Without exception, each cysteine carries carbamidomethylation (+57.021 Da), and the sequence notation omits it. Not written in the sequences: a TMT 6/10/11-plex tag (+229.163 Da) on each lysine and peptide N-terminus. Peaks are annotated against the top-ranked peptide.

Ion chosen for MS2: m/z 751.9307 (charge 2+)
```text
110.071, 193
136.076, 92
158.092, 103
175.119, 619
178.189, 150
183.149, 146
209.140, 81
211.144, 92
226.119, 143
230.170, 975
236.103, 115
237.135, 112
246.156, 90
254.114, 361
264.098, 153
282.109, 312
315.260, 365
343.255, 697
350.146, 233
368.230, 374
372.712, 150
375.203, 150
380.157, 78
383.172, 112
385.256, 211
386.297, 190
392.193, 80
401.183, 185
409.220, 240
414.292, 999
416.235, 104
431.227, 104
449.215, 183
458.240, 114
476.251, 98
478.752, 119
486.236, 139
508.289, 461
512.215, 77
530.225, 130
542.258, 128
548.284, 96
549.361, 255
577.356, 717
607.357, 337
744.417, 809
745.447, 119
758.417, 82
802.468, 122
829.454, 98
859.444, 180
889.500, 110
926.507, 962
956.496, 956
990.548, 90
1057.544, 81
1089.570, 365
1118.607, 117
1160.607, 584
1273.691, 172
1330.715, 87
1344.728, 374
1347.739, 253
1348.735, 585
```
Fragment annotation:
175.12: y_1 +R
385.26: y_3 +PI
758.42: y_7
829.45: y_8 +A
926.51: y_9 +P
1089.57: y_10 +Y
1160.61: y_11 +A
343.26: b_1 +L
414.29: b_2 +A
577.36: b_3 +Y
745.45: b_5 +PA
802.47: b_6 +G
889.50: b_7 +S
990.55: b_8 +T
1118.61: b_9 +Q
158.09: y_1-NH3
368.23: y_3-NH3
315.26: a_1
386.30: a_2
549.36: a_3
183.15: internal-PI-CO
211.14: internal-PI
226.12: internal-QP
542.26: internal-PAGSTQ
136.08: imm(Y)
230.17: tag ion
Best hit: LAYPAGSTQPIR
Estimated confidence: confident
Molecular formula: C65[13C]4H112N17[15N]O19; Calculated mass: 1501.8456 Da; Error: +0.9 ppm; Share of listed intensity explained: 51%; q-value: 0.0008; Measured neutral mass: 1501.847 Da; Peptide ends: one end was not made by the enzyme; Order not shown by the fragments: P10-I11

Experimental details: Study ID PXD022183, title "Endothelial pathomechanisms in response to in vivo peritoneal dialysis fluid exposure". The origin of the sample is Homo sapiens. Micro-dissected arteriolar rings lysed in urea/thiourea/CHAPS buffer, FASP tryptic digestion, TMT 10-plex labelling, pooled, high-pH reverse-phase offline fractionation, low-pH nano-LC-MS/MS with data-dependent top-15 HCD on Orbitrap. The digest was prepared with trypsin. Recorded with HCD fragmentation (instrument: Q Exactive).